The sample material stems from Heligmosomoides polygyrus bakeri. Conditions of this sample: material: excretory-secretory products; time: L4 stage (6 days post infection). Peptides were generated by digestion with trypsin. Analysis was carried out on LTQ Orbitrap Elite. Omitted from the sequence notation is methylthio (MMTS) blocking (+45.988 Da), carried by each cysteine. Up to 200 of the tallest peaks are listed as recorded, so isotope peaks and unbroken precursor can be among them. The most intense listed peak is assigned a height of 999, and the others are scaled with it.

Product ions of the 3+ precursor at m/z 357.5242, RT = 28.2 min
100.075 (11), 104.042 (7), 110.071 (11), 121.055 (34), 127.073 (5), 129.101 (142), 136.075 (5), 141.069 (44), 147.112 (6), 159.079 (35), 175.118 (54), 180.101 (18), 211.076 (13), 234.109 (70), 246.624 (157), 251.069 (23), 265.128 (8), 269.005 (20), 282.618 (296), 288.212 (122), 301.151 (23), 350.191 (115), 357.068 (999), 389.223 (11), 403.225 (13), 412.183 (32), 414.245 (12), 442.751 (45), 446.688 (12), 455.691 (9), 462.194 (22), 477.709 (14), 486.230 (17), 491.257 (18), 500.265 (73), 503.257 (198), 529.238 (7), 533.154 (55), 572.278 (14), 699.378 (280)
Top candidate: ADGKPQADIR (near certain)
PTMs: none
Molecular formula: C44H75N15O16
Precursor error: -0.8 ppm
Intensity explained: 23%
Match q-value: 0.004
Taxon: Heligmosomoides polygyrus
Order taken from the database: P5-A7, D8-I9
Identified fragments: a2 = 159.08; y1 = 175.12; int. DGK = 301.15; y6++ = 350.19; y3 = 403.23; int. PQAD = 412.18; y7++ = 414.25; y8++ = 442.75; y9-H2O++ = 491.26; y9++ = 500.27; y6 = 699.38